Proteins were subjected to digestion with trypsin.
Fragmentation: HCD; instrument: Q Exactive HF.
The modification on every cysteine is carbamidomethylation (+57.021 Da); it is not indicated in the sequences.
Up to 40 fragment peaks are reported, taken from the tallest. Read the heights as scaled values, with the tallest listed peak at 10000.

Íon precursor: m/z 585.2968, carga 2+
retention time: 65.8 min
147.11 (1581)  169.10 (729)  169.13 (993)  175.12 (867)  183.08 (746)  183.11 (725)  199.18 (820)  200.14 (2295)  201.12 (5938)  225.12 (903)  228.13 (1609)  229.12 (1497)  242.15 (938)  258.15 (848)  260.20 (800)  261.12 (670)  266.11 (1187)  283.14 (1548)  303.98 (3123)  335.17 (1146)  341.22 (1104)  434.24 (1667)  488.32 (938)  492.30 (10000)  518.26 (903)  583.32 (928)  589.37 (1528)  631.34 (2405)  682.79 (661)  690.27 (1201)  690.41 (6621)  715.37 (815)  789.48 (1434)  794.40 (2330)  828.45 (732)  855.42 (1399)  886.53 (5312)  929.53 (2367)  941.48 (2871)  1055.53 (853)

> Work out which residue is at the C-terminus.
Lysine, written K.

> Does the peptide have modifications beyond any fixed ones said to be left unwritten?
No modification to report.

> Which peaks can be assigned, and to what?
y1+ at 147.11, a2+ at 201.12, b2+ at 229.12, y2-NH3+ at 258.15, y4+ at 518.26, y5+ at 631.34, y6+ at 794.40, y7+ at 941.48

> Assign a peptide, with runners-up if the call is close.
DIFYLENQK
Estimated probability: 99%

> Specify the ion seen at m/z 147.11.
What appears at m/z 147.11 is y1+, namely the last residue (K), charge 1+.